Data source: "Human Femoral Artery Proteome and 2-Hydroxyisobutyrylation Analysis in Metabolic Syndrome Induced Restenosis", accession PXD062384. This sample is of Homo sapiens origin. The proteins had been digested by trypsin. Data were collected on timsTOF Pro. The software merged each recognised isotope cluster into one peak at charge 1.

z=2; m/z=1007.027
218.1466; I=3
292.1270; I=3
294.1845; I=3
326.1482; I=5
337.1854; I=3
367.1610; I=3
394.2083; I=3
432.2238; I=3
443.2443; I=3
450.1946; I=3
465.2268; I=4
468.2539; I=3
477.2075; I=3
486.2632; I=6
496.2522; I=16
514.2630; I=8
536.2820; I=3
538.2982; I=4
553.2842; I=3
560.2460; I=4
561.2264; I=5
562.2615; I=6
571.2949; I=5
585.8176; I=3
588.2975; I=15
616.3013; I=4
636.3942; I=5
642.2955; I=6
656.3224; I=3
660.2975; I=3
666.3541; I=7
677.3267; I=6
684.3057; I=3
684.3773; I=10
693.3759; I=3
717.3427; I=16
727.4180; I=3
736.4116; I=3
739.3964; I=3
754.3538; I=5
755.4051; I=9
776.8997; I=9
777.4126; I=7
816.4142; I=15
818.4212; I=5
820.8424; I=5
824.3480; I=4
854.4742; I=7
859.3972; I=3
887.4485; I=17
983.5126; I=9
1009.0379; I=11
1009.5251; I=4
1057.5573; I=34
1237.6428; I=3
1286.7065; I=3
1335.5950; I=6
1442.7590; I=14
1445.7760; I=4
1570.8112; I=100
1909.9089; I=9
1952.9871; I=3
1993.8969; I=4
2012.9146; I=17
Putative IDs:
  ARSQQIAAQLTTPPSSNSR, possible
Measured neutral mass: 2012.039 Da
Fragment annotation:
465.2268: y(9)-NH3²⁺
553.2842: b(5)-H2O
571.2949: b(5)
684.3773: b(6)
727.4180: a(7)
755.4051: b(7)
776.8997: y(15)-H2O²⁺
1442.7590: y(14)
1445.7760: b(14)-H2O
1570.8112: y(15)